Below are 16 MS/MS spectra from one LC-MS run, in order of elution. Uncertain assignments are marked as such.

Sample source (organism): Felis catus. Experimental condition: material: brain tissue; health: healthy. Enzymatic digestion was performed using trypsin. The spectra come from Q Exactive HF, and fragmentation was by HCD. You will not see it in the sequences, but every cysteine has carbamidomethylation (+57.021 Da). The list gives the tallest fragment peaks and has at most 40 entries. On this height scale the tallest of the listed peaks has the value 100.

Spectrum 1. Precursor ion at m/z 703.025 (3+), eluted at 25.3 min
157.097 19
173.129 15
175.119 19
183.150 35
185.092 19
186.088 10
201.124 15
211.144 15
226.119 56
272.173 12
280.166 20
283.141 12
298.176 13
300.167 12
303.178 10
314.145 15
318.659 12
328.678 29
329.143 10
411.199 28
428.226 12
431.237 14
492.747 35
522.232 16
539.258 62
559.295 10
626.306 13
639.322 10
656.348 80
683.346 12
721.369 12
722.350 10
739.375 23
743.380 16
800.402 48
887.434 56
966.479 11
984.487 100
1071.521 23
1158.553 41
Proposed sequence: LSPQGQQPLSSPSGSPQQQR
Confidence in the match: 0.99
Modified residues: none; Elemental formula: C87H143N29O32; From protein: Synapsin III (SYN3, A0ABI7ZEI3)
Labelled peaks:
y9+	984.487
y5+	656.348
int. PQGQQ	539.258
y8+	887.434
int. PQ	226.119
y7+	800.402
y11+	1158.553
y9++	492.747
int. PL-CO	183.150
y5++	328.678
int. PQGQ	411.199
b7+	739.375
y10+	1071.521
b3-H2O+	280.166
int. SP-CO	157.097
int. SP	185.092
y1+	175.119
y6+	743.380
a2+	173.129
int. PL	211.144
int. QGQ	314.145
b2+	201.124
y3+	431.237
b3+	298.176
int. PQG	283.141
b7-H2O+	721.369
y9-H2O+	966.479
b7-NH3+	722.350
int. QG	186.088
y5-NH3+	639.322
y4+	559.295
y2+	303.178

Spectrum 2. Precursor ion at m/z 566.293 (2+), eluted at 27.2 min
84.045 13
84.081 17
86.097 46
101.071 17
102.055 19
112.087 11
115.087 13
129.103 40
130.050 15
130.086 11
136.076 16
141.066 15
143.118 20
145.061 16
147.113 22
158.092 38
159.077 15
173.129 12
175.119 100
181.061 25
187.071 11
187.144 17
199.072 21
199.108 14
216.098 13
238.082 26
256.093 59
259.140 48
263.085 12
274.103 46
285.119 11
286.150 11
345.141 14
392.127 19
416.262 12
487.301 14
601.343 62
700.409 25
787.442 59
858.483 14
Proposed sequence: [+42.0106]-SSGASVNALQR
Confidence in the match: 0.99
Modified residues: acetylation on the N-terminus; Elemental formula: C45H78N16O18; From protein: Guanine nucleotide-binding protein subunit gamma (GNG10, A0ABI7WI94)
Labelled peaks:
y1+	175.119
y5+	601.343
b3-H2O+	256.093
y7+	787.442
imm. L/I	86.097
b3+	274.103
y1-NH3+	158.092
y6+	700.409
b2-H2O+	199.072
a1+	102.055
imm. Q	101.071
int. SG	145.061
int. AS-H2O	141.066
int. AS	159.077
b1+	130.050
y8+	858.483
b4+	345.141
y4+	487.301
imm. Q-NH3	84.045
int. SGA	216.098
y3+	416.262
imm. R-NH3	112.087
y2-NH3+	286.150

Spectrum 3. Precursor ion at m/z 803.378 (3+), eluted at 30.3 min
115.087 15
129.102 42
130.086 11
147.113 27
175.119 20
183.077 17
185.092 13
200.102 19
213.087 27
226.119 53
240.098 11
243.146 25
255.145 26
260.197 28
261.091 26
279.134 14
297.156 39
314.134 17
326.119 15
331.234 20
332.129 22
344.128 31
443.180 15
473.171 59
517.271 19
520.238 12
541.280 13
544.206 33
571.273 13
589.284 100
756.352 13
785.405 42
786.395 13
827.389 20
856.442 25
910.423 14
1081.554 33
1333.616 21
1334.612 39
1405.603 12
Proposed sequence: KGEGTPDAATEQAAPQAPVPSEEK
Confidence in the match: 0.90
Modified residues: none; Elemental formula: C101H162N28O40; From protein: Neuromodulin (GAP43, Q6S9D9)
Labelled peaks:
y5+	589.284
y1-H2O+	129.102
y7+	785.405
b3-H2O+	297.156
y10+	1081.554
y1+	147.113
y8+	856.442
b9+	827.389
int. TPD	314.134
int. PSEE	443.180
b10-H2O+	910.423
y10++	541.280
b8+	756.352
y5-H2O+	571.273
b11-H2O++	520.238
y1-NH3+	130.086

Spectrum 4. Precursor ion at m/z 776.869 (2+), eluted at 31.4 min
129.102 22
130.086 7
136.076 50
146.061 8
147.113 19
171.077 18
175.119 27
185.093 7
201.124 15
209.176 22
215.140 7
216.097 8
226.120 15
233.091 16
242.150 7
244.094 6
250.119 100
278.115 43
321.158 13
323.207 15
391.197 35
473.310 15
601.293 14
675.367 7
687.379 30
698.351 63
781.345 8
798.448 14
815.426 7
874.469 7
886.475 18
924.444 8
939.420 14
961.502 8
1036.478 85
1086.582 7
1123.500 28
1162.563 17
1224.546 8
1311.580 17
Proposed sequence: AGLSTSPSAMASTSER
Confidence in the match: 0.99
Modified residues: none; Elemental formula: C61H105N19O26S; From protein: HECT and RLD domain containing E3 ubiquitin protein ligase family member 1 (HERC1, A0ABI7Z9M4)
Labelled peaks:
y10+	1036.478
y3+	391.197
y11+	1123.500
y1+	175.119
b13+	1162.563
y13+	1311.580
y9+	939.420
y7+	781.345
y12+	1224.546
b3+	242.150

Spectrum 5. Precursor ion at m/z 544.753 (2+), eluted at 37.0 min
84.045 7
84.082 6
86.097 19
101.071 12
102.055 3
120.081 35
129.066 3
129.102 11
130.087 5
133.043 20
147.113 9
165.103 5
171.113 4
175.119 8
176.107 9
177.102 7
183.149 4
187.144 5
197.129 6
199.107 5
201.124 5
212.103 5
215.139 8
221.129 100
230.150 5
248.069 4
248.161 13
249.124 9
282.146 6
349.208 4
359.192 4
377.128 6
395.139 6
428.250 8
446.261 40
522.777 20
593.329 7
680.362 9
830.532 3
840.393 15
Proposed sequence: TFCSFPTTK
Confidence in the match: 0.99
Modified residues: only the fixed ones; Elemental formula: C49H73N11O15S
Labelled peaks:
a2+	221.129
y4+	446.261
imm. F	120.081
imm. C(cam)	133.043
y7+	840.393
y2+	248.161
y1-H2O+	129.102
y6+	680.362
y1+	147.113
b2+	249.124
y4-H2O+	428.250
y5+	593.329
int. FCS-H2O	377.128
int. FCS	395.139
imm. K-NH3	84.082
y1-NH3+	130.087
y2-H2O+	230.150
int. PT	199.107
int. CS	248.069
y3+	349.208
int. PT-CO	171.113

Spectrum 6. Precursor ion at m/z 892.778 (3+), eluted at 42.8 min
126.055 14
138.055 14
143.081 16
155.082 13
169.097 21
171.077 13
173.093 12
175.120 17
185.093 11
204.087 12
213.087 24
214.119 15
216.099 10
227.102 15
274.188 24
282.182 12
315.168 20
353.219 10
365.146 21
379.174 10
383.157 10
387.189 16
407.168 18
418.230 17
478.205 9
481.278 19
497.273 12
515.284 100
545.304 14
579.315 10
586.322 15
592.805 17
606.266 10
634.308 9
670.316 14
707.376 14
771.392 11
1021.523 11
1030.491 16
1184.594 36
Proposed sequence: AAATPEPALAQPDSTAPGGTTGQAPPSSK
Confidence in the match: 0.90
Modified residues: none; Elemental formula: C113H182N32O43; From protein: CaM kinase like vesicle associated (CAMKV, A0ABI7ZD31)
Labelled peaks:
y5+	515.284
y13+	1184.594
int. PD	213.087
int. PA	169.097
b4+	315.168
int. PALAQ	481.278
y4+	418.230
y13++	592.805
b2+	143.081
b3+	214.119
int. PE	227.102
y6+	586.322
int. PG	155.082
y5-H2O+	497.273
int. AT	173.093
int. PAL	282.182
int. PS	185.093
b11+	1021.523
y8+	771.392
int. PEPALA	579.315
int. GGT	216.099
int. PALA	353.219

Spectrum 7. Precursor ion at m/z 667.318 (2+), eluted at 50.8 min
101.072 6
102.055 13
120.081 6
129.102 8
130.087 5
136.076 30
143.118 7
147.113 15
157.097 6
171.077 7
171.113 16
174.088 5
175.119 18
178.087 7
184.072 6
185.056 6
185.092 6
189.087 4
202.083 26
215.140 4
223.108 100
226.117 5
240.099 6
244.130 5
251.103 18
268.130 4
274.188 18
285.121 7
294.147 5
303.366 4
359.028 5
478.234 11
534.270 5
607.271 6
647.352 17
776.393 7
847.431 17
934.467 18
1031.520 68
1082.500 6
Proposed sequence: NSTPSAELMEVR
Confidence in the match: 0.99
Modified residues: none; Elemental formula: C54H92N16O21S; From protein: Neurobeachin (NBEA, A0ABI7Z5N9)
Labelled peaks:
y9+	1031.520
b2+	202.083
y1+	175.119
y8+	934.467
y2+	274.188
y7+	847.431
y5+	647.352
imm. E	102.055
y6+	776.393
int. ST-H2O	171.077
b3-H2O+	285.121
int. PS	185.092
int. PS-CO	157.097
b2-NH3+	185.056
b2-H2O+	184.072
y4+	534.270
a2+	174.088
int. ST	189.087

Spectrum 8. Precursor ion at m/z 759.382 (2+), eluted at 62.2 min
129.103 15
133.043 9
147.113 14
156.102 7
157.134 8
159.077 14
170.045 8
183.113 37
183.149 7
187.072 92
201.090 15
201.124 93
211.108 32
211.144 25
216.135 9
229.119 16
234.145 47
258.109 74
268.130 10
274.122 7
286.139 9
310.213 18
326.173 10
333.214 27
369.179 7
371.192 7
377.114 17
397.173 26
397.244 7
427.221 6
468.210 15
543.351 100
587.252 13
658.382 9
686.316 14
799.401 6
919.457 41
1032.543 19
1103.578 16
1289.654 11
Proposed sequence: EVGEALCTDPLVSK
Confidence in the match: 0.99
Modified residues: only the fixed ones; Elemental formula: C64H108N16O24S; From protein: Succinate-semialdehyde dehydrogenase (ALDH5A1, A0ABI7ZDB1)
Labelled peaks:
y5+	543.351
a2+	201.124
int. GE	187.072
int. GEA	258.109
y2+	234.145
y8+	919.457
b2-H2O+	211.108
y3+	333.214
b4-H2O+	397.173
int. PL	211.144
y9+	1032.543
int. PLV	310.213
int. CTD	377.114
b2+	229.119
y10+	1103.578
b5-H2O+	468.210
y1-H2O+	129.103
int. GE-CO	159.077
y1+	147.113
y12+	1289.654
b3-H2O+	268.130
int. DPL	326.173
b3+	286.139
y6+	658.382
imm. C(cam)	133.043
y2-H2O+	216.135
int. PLVS	397.244
int. PL-CO	183.149
int. GEAL	371.192
int. LC	274.122
int. TDPL	427.221

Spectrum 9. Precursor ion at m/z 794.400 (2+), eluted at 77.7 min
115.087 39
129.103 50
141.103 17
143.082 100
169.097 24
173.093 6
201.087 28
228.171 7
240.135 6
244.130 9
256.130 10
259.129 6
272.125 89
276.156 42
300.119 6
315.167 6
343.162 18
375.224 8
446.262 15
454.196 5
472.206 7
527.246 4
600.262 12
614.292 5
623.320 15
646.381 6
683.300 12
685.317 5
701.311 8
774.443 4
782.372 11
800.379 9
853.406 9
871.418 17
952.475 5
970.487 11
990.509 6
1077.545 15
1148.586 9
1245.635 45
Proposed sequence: AAEAPASSEQTVAVKE
Confidence in the match: 0.99
Modified residues: none; Elemental formula: C66H110N18O27; From protein: Brain abundant membrane attached signal protein 1 (BASP1, A0ABI7YMM6)
Labelled peaks:
b2+	143.082
b3+	272.125
y12+	1245.635
y2+	276.156
a2+	115.087
int. AE	201.087
int. AP	169.097
b4+	343.162
int. AP-CO	141.103
y12++	623.320
y4+	446.262
y10+	1077.545
int. PASSEQ	600.262
int. PAS	256.130
y11+	1148.586
a3+	244.130
y3+	375.224
int. PASSE	472.206
int. VK	228.171
y6+	646.381
y2-NH3+	259.129
int. APA	240.135
y9+	990.509
a4+	315.167
int. AE-CO	173.093
b8+	685.317
y7+	774.443

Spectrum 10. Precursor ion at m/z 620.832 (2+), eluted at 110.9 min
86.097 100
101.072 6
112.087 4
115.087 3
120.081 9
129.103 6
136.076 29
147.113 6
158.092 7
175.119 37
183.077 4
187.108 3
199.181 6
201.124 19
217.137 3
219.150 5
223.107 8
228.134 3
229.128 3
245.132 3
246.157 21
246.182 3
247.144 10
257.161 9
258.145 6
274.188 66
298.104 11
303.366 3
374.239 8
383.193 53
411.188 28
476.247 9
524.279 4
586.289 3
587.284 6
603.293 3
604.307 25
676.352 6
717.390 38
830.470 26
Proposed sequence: [-17.0265]-QADILLQSDVR
Confidence in the match: 0.99
Modified residues: cyclisation to pyroglutamate on the N-terminus; Elemental formula: C53H89N15O19; From protein: Plectin (PYGM, A0ABI7VTX6)
Labelled peaks:
imm. L/I	86.097
y2+	274.188
a4+	383.193
y6+	717.390
y1+	175.119
b4+	411.188
y7+	830.470
y5+	604.307
b3+	298.104
y2-NH3+	257.161
y4+	476.247
y1-NH3+	158.092
y5-NH3+	587.284
imm. Q	101.072
imm. R-NH3	112.087
b2+	183.077
y5-H2O+	586.289

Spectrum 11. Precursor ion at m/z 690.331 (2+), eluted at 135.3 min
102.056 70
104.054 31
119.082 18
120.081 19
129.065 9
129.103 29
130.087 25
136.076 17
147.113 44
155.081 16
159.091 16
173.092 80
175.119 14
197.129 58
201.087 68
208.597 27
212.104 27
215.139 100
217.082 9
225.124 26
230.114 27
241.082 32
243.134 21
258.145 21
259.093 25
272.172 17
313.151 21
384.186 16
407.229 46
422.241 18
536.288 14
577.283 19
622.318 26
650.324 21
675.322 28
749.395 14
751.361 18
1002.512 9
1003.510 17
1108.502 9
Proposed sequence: AEAGGGWEGSAPYK
Confidence in the match: 0.90
Alternatives: ELEEEVNNFQK at M+1 0.05
Another sequence also explains some of the peaks.
Modified residues: none; Elemental formula: C61H86N16O21; From protein: GRAM domain-containing protein (WBP2NL, A0ABI8AF01)
Labelled peaks (first sequence):
a2+	173.092
imm. E	102.056
b2+	201.087
y3+	407.229
y1+	147.113
y1-H2O+	129.103
y6+	622.318
y1-NH3+	130.087
int. GSAP	313.151
y7+	751.361
imm. Y	136.076
imm. W	159.091
y11+	1108.502

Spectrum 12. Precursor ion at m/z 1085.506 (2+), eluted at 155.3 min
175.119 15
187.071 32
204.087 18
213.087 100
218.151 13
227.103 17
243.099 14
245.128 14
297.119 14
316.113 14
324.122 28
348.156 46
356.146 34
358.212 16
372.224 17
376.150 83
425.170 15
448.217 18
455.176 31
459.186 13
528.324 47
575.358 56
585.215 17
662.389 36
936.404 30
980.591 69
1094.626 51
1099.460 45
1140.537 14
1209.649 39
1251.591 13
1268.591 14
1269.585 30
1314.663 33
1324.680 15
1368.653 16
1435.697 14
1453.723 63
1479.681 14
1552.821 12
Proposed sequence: [+42.0106]-AEPDYVEDDNPELIRPQK
Confidence in the match: 0.90
Modified residues: acetylation on the N-terminus; Elemental formula: C94H144N24O35; From protein: Family with sequence similarity 107 member B (FAM107B, A0ABI7XW50)
Labelled peaks:
int. PDY	376.150
y8+	980.591
y12+	1453.723
y9+	1094.626
y4+	528.324
y10+	1209.649
b4+	455.176
y3+	372.224
y11+	1324.680
y12-H2O+	1435.697
b2+	243.099

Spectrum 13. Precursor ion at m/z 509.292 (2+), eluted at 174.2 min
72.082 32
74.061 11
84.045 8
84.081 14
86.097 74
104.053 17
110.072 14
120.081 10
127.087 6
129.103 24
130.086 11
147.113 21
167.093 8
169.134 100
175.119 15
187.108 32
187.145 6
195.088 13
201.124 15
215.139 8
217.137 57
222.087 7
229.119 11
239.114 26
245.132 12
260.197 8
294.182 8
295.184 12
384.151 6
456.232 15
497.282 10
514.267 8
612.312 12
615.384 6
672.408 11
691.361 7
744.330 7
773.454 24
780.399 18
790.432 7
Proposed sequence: LMTGAGNILK
Confidence in the match: 0.99
Modified residues: none; Elemental formula: C44H80N12O13S; From protein: Sodium/calcium exchanger 1 (SLC8A1, P48767)
Labelled peaks:
imm. L/I	86.097
a2+	217.137
y8+	773.454
y1-H2O+	129.103
y1+	147.113
imm. M	104.053
b5-H2O+	456.232
imm. K-NH3	84.081
b2+	245.132
imm. T	74.061
y7+	672.408
y1-NH3+	130.086
y2+	260.197
y6+	615.384

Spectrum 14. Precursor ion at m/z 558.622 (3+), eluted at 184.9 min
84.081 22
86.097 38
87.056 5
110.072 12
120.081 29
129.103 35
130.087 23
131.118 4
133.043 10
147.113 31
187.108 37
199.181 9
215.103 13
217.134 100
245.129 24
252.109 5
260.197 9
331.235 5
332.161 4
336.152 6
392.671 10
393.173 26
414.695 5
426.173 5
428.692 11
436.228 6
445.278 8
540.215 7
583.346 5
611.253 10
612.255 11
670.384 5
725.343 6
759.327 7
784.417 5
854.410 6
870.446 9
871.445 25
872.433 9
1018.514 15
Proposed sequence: DVLICPDASLEDAKK
Confidence in the match: 0.60
Alternatives: ENHTRM[+15.9949]ADLSELLK at M+1 0.10; something unlisted 0.30
Another sequence also explains some of the peaks.
Labelled peaks (first sequence):
imm. L/I	86.097
a2+	187.108
y1-H2O+	129.103
y1+	147.113
y1-NH3+	130.087
imm. K-NH3	84.081
b2+	215.103
imm. C(cam)	133.043
Apparently also in the isolation window: PFSNSHNALK, charge 2, m/z 557.79; its peaks: b2+ 245.129, y2+ 260.197, y3+ 331.235, b3+ 332.161, y4+ 445.278, y8+ 870.446

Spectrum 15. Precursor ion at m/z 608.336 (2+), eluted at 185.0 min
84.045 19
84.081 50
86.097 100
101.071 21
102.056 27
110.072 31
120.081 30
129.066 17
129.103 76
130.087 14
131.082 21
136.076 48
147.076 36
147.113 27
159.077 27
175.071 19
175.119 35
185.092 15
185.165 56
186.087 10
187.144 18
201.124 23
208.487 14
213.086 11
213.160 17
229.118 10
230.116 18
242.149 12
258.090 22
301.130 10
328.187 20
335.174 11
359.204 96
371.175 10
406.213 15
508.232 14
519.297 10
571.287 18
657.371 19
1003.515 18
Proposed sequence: VLDLQQIAGMK
Confidence in the match: 0.99
Modified residues: none; Elemental formula: C53H94N14O16S; From protein: 26S proteasome non-ATPase regulatory subunit 13 (PSMD13, A0ABI7W4U7)
Labelled peaks:
imm. L/I	86.097
y1-H2O+	129.103
a2+	185.165
imm. K-NH3	84.081
y1+	147.113
imm. Q	101.071
b3+	328.187
imm. Q-NH3	84.045
y9+	1003.515
b2+	213.160
y4+	406.213
y1-NH3+	130.087
int. IAG	242.149
y3+	335.174
y5+	519.297

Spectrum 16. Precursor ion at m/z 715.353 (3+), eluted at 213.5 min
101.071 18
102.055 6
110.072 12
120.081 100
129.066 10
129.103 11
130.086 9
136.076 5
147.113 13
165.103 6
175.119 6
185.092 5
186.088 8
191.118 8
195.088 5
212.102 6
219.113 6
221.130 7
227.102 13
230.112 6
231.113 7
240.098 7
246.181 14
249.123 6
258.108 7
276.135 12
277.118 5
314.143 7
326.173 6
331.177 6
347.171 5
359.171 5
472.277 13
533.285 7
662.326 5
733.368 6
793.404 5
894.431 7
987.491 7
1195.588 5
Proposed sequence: GLDTHLEQIFQEAEGMVAR
Confidence in the match: 0.90
Modified residues: none; Elemental formula: C92H146N26O31S; From protein: Spectrin beta chain (SPTB, A0ABI8ABE0)
Labelled peaks:
imm. F	120.081
imm. Q	101.071
imm. H	110.072
int. AEG-H2O	240.098
y17++	987.491
int. AEG	258.108
y5+	533.285
b8+	894.431
y1+	175.119
imm. E	102.055
y7+	733.368
y6+	662.326